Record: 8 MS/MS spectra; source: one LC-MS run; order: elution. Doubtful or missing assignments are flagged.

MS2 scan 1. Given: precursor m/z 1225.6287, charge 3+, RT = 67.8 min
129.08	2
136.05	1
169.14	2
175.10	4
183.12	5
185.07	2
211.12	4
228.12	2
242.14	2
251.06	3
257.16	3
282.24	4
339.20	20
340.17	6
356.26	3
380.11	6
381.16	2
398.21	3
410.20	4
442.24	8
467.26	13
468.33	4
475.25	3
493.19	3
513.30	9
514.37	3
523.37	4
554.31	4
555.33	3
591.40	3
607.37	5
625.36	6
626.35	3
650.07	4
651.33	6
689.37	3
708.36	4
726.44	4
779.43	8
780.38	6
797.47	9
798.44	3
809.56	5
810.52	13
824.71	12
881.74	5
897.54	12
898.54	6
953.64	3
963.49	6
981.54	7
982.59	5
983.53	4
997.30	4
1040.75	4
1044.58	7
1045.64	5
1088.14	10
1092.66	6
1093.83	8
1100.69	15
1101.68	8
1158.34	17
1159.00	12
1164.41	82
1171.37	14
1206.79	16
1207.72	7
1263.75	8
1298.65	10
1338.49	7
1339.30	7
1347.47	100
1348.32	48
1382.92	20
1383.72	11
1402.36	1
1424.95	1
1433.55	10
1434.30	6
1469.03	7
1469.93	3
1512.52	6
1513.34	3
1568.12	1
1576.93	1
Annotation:
175.10,y1
442.24,y4
513.30,y5
810.52,y8
897.54,y9
1044.58,y10
591.40,y11++
1092.66,y21++
1171.37,y23++
1206.79,y24++
1263.75,y25++
1347.47,y27++
1382.92,y28++
1164.41,y35+++
185.07,b2
282.24,b3
523.37,b5
651.33,b6
809.56,b8
981.54,b10
1158.34,y35-H2O+++
963.49,b10-H2O
1433.55,b29++ or y29++
514.37,y5 13C
898.54,y9 13C
982.59,b10 13C
1045.64,y10 13C
Match: LAPLQQSATAPALATGCSSGSNPQIQ(+0.98)HFSPTVAPAVR (prob. 0.30); LAPLQQSATAPALATGCSSGSNPQ(+0.98)IQHFSPTVAPAVR (prob. 0.20); LAPLQQSATAPALATGCSSGSN(+0.98)PQIQHFSPTVAPAVR (prob. 0.20); LAPLQQSATAPALATGCSSGSNPQIQHFSPTVAPAVR picked at isotope +1 (prob. 0.10)

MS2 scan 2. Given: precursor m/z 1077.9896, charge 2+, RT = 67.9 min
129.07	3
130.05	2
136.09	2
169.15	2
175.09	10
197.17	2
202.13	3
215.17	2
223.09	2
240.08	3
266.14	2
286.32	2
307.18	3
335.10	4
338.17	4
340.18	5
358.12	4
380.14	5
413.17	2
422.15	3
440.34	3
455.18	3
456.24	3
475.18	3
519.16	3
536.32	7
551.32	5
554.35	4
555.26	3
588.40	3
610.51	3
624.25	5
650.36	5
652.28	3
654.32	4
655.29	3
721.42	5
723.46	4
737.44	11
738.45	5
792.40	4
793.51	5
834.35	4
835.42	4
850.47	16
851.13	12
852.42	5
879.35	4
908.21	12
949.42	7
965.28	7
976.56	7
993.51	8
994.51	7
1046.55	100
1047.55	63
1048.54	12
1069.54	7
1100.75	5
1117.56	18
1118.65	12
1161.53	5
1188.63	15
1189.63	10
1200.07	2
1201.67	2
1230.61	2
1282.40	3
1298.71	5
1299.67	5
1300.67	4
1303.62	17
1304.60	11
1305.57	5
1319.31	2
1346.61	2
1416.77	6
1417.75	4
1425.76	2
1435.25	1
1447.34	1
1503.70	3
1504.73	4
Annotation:
175.09,y1
338.17,y2
551.32,y4
650.36,y5
737.44,y6
1046.55,y9
1117.56,y10
1188.63,y11
1303.62,y12
1416.77,y13
1503.70,y14
850.47,y16++
202.13,b2
456.24,b4
652.28,b6
358.12,b4-H3PO4
455.18,b5-H3PO4
554.35,b6-H3PO4
624.25,a6
136.09,Y immonium
738.45,y6 13C
1047.55,y9 13C
1118.65,y10 13C
1189.63,y11 13C
1304.60,y12 13C
1417.75,y13 13C
Match: NSSS(+79.97)PVSLDAAPPDSVNVYR (prob. 0.75); NSS(+79.97)SPVSLDAAPPDSVNVYR (prob. 0.20)

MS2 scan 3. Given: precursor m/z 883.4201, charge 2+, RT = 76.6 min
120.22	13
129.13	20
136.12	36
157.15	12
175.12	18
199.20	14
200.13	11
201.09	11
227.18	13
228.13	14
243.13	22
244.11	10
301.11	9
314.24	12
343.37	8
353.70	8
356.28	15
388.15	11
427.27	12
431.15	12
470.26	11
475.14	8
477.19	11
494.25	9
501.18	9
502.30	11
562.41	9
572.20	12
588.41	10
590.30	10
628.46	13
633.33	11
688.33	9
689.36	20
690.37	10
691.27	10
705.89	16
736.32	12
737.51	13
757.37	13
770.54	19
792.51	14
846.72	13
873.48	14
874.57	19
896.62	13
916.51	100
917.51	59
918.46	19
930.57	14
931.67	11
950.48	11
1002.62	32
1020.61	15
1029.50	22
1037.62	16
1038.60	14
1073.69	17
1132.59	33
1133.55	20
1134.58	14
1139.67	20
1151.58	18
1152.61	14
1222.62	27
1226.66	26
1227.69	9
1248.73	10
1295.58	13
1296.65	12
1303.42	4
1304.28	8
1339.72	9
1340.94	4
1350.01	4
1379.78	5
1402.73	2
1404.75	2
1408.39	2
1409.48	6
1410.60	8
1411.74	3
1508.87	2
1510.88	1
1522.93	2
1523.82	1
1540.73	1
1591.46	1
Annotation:
175.12,y1
688.33,y7
916.51,y9
1029.50,y10
1132.59,y11
1295.58,y12
1409.48,y13
243.13,b2
356.28,b3
470.26,b4
633.33,b5
736.32,b6
157.15,y1-H2O
136.12,Y immonium
917.51,y9 13C
1133.55,y11 13C
1296.65,y12 13C
Match: LELNYCIPMGVQGGDR picked at isotope +1 (prob. 0.75); LELNYCIPMGVQ(+0.98)GGDR (prob. 0.10)

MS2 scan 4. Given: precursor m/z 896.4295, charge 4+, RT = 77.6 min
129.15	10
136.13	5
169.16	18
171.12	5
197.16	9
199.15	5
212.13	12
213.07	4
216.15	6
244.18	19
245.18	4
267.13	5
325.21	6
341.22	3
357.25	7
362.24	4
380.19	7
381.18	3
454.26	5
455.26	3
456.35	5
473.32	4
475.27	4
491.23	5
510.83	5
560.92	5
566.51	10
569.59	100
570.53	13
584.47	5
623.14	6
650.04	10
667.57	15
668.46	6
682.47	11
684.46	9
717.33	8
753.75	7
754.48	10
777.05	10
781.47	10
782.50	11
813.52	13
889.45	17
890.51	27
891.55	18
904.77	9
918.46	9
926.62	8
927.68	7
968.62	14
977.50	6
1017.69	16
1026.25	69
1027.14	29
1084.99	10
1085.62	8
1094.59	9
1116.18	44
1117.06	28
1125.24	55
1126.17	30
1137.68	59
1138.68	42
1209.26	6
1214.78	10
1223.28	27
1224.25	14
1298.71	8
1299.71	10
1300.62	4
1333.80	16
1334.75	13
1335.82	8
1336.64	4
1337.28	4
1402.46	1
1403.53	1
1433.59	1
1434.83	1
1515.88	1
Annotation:
244.18,y2
357.25,y3
456.35,y4
684.46,y6
813.52,y7
926.62,y8
1137.68,y10
569.59,y10++
1333.80,y12
1434.83,y13
216.15,b2
473.32,b4
1433.59,b12
781.47,b13++
904.77,b15++
1026.25,b17++
1125.24,b19++
129.15,y1-H2O
199.15,b2-NH3
1017.69,b17-H2O++
1214.78,b21-H2O++
667.57,y12++ or y6-NH3
1138.68,y10 13C
1334.75,y12 13C
Match: SQKEEDEQ(+0.98)EDLTKDMEDPTPVPNIEEVVLPK (prob. 0.70); SQKEEDEQEDLTKDMEDPTPVPNIEEVVLPK picked at isotope +1 (prob. 0.15)

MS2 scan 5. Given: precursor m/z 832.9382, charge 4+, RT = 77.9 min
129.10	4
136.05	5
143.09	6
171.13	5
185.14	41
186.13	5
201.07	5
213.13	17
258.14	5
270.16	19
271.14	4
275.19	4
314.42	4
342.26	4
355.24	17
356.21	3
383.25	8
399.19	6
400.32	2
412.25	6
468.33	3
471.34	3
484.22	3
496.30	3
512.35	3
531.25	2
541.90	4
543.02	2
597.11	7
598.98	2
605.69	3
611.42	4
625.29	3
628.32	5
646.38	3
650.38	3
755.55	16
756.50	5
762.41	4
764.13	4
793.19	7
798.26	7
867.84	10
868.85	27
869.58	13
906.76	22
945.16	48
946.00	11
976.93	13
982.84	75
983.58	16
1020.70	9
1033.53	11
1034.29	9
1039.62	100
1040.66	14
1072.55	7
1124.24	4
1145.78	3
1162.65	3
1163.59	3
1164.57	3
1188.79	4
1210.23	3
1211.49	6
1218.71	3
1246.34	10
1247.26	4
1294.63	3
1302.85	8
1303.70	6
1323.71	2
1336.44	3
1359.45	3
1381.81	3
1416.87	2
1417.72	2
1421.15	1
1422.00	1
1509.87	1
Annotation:
275.19,y2
412.25,y3
1509.87,y13
755.55,y13++
867.84,y15++
1188.79,y20++
1246.34,y21++
1302.85,y22++
868.85,y22+++
1416.87,y24++
982.84,y25+++
1039.62,y27+++
213.13,b2
270.16,b3
383.25,b4
496.30,b5
611.42,b6
258.14,y2-NH3
185.14,a2
355.24,a4
906.76,y23+++ or b24+++
945.16,y24+++ or y8
1033.53,y27-H2O+++ or y27-NH3+++
Match: LVGILDILDEENRLPQPSDQHFTSVVHQK picked at isotope +1 (prob. 0.85)

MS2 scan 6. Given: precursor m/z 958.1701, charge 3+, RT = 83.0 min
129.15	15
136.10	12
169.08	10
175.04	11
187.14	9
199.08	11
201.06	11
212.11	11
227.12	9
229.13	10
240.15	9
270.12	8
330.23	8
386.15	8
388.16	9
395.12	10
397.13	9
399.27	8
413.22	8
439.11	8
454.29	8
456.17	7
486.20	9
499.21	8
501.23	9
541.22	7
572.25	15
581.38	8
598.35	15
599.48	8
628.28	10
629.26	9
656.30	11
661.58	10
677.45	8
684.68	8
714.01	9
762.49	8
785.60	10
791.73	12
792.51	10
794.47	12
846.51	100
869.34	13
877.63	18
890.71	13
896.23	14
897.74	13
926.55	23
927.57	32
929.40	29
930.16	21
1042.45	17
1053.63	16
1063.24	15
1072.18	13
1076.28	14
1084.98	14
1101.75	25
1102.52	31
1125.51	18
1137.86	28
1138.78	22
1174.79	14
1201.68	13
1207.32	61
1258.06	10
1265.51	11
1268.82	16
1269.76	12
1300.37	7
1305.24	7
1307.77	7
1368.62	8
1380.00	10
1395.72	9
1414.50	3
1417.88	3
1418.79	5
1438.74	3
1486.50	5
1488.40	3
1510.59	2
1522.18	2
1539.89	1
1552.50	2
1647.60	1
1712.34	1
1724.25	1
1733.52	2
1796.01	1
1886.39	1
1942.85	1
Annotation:
175.04,y1
501.23,y8++
1137.86,y20++
1307.77,y23++
598.35,b5
399.27,b8++
456.17,b9++
684.68,b13++
762.49,b14++
541.22,b15+++
240.15,b2-H2O
581.38,b5-NH3
1125.51,b11-NH3
1102.52,y19++ or b20++
Match: EKPKDAAGLECKPRPLHKTCSLFM(+15.99)R picked at isotope +1 (prob. 0.60); IDGAVISESTPIAETIKASSNESLVANR (prob. 0.05)

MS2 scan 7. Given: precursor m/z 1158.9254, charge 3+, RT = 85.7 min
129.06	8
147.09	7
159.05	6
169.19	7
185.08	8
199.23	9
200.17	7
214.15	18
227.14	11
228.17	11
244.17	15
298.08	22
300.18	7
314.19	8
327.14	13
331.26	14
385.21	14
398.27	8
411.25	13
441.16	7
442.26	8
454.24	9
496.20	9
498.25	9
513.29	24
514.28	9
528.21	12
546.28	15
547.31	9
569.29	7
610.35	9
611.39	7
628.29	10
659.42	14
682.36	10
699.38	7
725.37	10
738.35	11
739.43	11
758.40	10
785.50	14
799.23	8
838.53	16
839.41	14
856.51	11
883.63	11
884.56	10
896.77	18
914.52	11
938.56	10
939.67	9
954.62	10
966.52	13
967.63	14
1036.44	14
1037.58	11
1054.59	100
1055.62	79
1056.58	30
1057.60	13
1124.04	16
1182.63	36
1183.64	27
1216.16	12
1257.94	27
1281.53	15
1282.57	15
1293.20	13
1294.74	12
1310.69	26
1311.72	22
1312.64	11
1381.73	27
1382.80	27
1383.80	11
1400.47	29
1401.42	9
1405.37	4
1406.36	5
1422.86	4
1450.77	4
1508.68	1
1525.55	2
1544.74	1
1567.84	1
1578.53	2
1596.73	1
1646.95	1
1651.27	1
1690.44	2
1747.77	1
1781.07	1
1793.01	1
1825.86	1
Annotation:
147.09,y1
244.17,y2
331.26,y3
546.28,y5
659.42,y6
758.40,y7
1054.59,y10
1182.63,y11
1310.69,y12
1381.73,y13
896.77,y17++
214.15,b2
327.14,b3
398.27,b4
513.29,b5
610.35,b6
725.37,b7
838.53,b8
967.63,b9
1596.73,b15
129.06,y1-H2O
227.14,y2-NH3
314.19,y3-NH3
441.16,y4-H2O
442.26,y4-NH3
496.20,b5-NH3
1036.44,b10-H2O
1450.77,b14-H2O
514.28,b5 13C
1055.62,y10 13C
1311.72,y12 13C
1382.80,y13 13C
Match: VNIADPDIQ(+0.98)SEVSVQSPEAIAQQPAQVLSQSPK (prob. 0.50); VNIADPDIQSEVSVQSPEAIAQQPAQ(+0.98)VLSQSPK (prob. 0.20); VNIADPDIQSEVSVQSPEAIAQQ(+0.98)PAQVLSQSPK (prob. 0.15); VNIADPDIQSEVSVQ(+0.98)SPEAIAQQPAQVLSQSPK (prob. 0.05)

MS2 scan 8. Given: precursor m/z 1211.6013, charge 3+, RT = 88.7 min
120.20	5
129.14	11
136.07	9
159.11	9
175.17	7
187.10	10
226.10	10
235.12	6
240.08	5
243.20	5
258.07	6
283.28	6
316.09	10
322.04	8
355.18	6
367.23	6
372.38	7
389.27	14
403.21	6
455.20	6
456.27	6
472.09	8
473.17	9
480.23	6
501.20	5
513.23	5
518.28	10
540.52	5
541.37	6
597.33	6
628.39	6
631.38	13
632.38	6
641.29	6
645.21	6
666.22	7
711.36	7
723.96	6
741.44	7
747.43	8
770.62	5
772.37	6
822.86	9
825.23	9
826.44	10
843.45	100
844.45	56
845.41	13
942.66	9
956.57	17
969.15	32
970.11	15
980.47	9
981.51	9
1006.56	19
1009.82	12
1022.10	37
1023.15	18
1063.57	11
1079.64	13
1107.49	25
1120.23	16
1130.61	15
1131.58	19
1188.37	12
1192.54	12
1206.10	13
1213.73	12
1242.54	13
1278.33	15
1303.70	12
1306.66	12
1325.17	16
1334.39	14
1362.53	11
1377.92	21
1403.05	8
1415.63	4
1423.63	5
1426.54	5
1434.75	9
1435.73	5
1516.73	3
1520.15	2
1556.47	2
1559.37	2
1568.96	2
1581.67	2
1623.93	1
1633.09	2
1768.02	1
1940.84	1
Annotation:
389.27,y3
518.28,y4
631.38,y5
843.45,y7
956.57,y8
1130.61,y10
1516.73,y14
942.66,y18++
1006.56,y19++
1063.57,y20++
1120.23,y21++
1334.39,y25++
1377.92,y26++
1434.75,y27++
187.10,b2
1079.64,b11
1009.82,b20++
1303.70,b26++
129.14,y1-H2O
501.20,y4-NH3
826.44,y7-NH3
1242.54,y11-NH3
1325.17,y25-H2O++
403.21,b4-H2O
159.11,a2
480.23,a5
747.43,b8-H2O or y21+++
120.20,F immonium
632.38,y5 13C
844.45,y7 13C
Match: VSFSSSGLNSLEGEINKGPNVSGLQ(+0.98)CAIPDLENQK (prob. 0.65); VSFSSSGLNSLEGEINKGPN(+0.98)VSGLQCAIPDLENQK (prob. 0.20)

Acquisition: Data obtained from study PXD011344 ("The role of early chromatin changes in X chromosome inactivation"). The analysed material came from Mus musculus. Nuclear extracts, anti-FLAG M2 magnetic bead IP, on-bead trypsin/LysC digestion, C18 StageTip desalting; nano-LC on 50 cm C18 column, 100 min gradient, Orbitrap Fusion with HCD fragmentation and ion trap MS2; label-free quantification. Conditions of this sample: strain: TX1072 female embryonic stem cell line or derived clone; material: embryonic stem cell nuclear extract; extract: anti-FLAG immunoprecipitation, on-bead digest. Cleavage enzyme: trypsin. These are HCD spectra acquired on Orbitrap Fusion. Fragments were measured at unit resolution, so match them within 0.5 m/z.